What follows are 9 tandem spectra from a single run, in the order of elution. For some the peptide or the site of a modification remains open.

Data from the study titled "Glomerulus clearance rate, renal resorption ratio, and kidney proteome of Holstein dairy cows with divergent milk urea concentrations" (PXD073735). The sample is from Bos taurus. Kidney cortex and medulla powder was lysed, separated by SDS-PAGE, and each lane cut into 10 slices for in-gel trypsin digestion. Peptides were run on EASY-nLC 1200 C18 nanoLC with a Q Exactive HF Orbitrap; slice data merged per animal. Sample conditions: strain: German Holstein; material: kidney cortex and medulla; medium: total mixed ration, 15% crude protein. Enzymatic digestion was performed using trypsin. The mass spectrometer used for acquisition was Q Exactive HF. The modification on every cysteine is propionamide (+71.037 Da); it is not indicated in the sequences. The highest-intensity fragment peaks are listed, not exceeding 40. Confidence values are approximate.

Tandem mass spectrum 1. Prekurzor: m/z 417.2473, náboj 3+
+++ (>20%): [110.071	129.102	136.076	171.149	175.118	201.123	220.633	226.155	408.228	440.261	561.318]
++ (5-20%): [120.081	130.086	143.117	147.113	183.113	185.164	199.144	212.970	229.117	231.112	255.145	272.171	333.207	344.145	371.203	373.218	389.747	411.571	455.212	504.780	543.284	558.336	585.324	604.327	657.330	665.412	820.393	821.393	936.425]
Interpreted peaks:
175.118,y1
220.633,y4^2
255.145,y2-NH3
272.171,y2
333.207,y6^2
344.145,int(IN[+0.9840]D)
389.747,y7^2
411.571,precursor-NH3^3
440.261,y4
455.212,b4-NH3
504.780,y9^2
561.318,y10^2
585.324,b5
665.412,y6
Top candidate: KIN[+0.9840]DLPKPAPR (fairly high)
Chemical formula: C56H96N16O16; Precursor error: +0.8 ppm; Matched intensity: 34%

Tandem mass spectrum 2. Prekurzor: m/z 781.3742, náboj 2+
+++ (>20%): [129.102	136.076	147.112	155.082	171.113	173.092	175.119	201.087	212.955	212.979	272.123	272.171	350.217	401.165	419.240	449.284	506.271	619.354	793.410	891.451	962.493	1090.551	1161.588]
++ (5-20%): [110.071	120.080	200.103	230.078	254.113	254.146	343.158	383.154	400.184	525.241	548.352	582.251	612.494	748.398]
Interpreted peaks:
120.080,Imm-F
173.092,a2
175.119,y1
200.103,int(AQ)
201.087,b2
254.113,b3-H2O
272.123,b3
272.171,y2
343.158,int(QAE[+14.0157])
383.154,b4-H2O
400.184,int(AEAQ)
401.165,b4
419.240,y3
506.271,y4
582.251,b6-H2O
619.354,y5
748.398,y6
891.451,y7
962.493,y8
1090.551,y9
1161.588,y10
Top candidate: AEAEAQAE[+14.0157]ELSFPR (fairly high)
Chemical formula: C67H104N18O25; Precursor error: -5.2 ppm; Matched intensity: 68%

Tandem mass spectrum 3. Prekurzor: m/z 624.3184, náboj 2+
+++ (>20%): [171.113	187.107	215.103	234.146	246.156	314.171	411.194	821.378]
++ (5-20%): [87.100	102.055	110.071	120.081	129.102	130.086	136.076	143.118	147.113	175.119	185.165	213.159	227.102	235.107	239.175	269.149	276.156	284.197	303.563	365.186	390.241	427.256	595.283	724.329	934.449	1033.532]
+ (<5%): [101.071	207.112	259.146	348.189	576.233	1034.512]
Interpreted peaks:
102.055,Imm-E
120.081,Imm-F
175.119,y1
185.165,int(VL-CO)
187.107,a2
207.112,int(SF-CO)
213.159,int(VL)
215.103,b2
227.102,int(PE)
235.107,int(SF)
246.156,y2
314.171,b3
411.194,y7^2
427.256,b4
576.233,int(PESFD)
595.283,y5
724.329,y6
821.378,y7
1033.532,y9
Top candidate: DVVLPESFDAR (high)
Chemical formula: C55H86N14O19; Precursor error: +2.3 ppm; Matched intensity: 69%

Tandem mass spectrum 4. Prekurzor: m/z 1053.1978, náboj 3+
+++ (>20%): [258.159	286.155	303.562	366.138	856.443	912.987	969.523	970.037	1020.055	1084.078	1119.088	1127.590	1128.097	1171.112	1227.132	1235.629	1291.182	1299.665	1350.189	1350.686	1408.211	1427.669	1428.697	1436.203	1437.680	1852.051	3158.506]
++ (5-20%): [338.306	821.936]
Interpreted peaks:
258.159,a2
286.155,b2
856.443,y16^2
912.987,y17^2
969.523,y18^2
1020.055,y19^2
1084.078,y20^2
1119.088,y21-NH3^2
1127.590,y21^2
1128.097,y21^2 M+1
1171.112,y22^2
1227.132,y23-NH3^2
1235.629,y23^2
1299.665,y24^2
1350.189,y25^2
1350.686,y25^2 M+1
1427.669,b13-H2O
1436.203,y27^2
Top candidate: VWGDTQESSQTLLATSCGNVAPRPITTPR with an M+1 precursor (fairly high)
Chemical formula: C134H218N40O46S; Matched intensity: 73%

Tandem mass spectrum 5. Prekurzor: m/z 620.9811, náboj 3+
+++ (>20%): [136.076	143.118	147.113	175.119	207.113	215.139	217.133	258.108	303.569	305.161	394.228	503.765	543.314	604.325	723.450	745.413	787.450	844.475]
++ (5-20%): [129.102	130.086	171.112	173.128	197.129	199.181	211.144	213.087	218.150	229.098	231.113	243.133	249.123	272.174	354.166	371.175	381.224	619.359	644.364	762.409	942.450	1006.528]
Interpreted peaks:
175.119,y1
215.139,a2
243.133,b2
354.166,b3-H2O
394.228,y7^2
619.359,y5
723.450,y7-CH4SO
787.450,y7
942.450,b8
Top candidate: EIEIAEQEMPALM[+15.9949]ALR with an M+1 precursor (medium)

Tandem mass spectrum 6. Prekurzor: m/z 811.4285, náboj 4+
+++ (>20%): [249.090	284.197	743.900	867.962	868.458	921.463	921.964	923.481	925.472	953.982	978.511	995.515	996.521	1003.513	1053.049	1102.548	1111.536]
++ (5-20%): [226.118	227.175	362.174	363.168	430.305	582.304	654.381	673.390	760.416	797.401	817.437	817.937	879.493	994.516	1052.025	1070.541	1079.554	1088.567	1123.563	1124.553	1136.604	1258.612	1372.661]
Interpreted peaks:
226.118,int(PQ)
284.197,b3
582.304,int(PQWAV)
654.381,b7
743.900,y13^2
817.437,y14^2
817.937,y14^2 M+1
867.962,y15^2
868.458,y15^2 M+1
879.493,b9
925.472,y16^2
953.982,y17^2
994.516,y18-H2O^2
1003.513,y18^2
1053.049,y19^2
1079.554,y20-H2O^2
1088.567,y20^2
1136.604,b11
Top candidate: VLALAGEPQWAVVGDTFPVGCRPQASVVFR with an M+2 precursor (fairly high)
Chemical formula: C148H230N40O40S; Matched intensity: 48%

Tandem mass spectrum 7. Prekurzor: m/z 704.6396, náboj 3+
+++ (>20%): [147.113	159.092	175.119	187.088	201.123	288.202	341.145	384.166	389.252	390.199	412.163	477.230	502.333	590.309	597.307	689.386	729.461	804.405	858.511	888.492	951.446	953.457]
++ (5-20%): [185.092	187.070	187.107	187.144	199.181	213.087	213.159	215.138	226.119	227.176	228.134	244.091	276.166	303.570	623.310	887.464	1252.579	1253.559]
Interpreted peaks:
147.113,y1
159.092,Imm-W
187.070,b2
187.088,y4-NH3^2
187.107,int(SV)
201.123,int(LS)
213.159,int(VL)
228.134,int(VQ)
244.091,b3
390.199,y4
412.163,b4-H2O
477.230,y5
590.309,y6
689.386,y7
804.405,y8
951.446,y9
Top candidate: EGGWDSVQDWM[+15.9949]DVLSGGEK with an M+1 precursor (high)
Chemical formula: C90H131N23O34S; Matched intensity: 50%

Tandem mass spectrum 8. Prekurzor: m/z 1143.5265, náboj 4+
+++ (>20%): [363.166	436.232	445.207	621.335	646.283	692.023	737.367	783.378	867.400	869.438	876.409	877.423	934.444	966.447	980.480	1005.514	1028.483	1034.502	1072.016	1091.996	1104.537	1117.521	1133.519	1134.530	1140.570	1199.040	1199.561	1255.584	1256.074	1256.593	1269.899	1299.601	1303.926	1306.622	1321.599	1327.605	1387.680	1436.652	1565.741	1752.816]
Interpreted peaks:
363.166,int(SFQ)
445.207,b4-H2O
621.335,y5
783.378,y13^2
867.400,y7
876.409,y14^2
980.480,y8
1133.519,y19-NH3^2
1199.040,y20^2
1255.584,y21^2
1565.741,y13
Top candidate: EVSFQATGESDWKDTNYTLNTDSLDWGLYDHLMDFLADR with an M+2 precursor (low)

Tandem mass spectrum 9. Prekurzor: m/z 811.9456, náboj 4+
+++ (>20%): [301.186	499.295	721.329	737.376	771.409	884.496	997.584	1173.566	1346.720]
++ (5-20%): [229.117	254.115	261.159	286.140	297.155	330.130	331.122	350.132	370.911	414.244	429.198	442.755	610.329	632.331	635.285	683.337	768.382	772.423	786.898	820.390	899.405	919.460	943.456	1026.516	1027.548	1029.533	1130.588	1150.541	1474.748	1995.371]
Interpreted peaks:
229.117,int(LD)
261.159,int(IF)
297.155,int(PQA)
301.186,y3
350.132,int(FSD)
442.755,b8^2
499.295,b9^2
737.376,y14^2
771.409,b7
786.898,y15^2
884.496,b8
997.584,b9
1346.720,b12
Top candidate: RFPLDAAIIFSDILVVPQALGM[+15.9949]EVTMVPGK with an M+1 precursor (very low); or RFPLDAAIIFSDILVVPQALGMEVTM[+15.9949]VPGK with an M+1 precursor (very low)
The fragments leave the site open.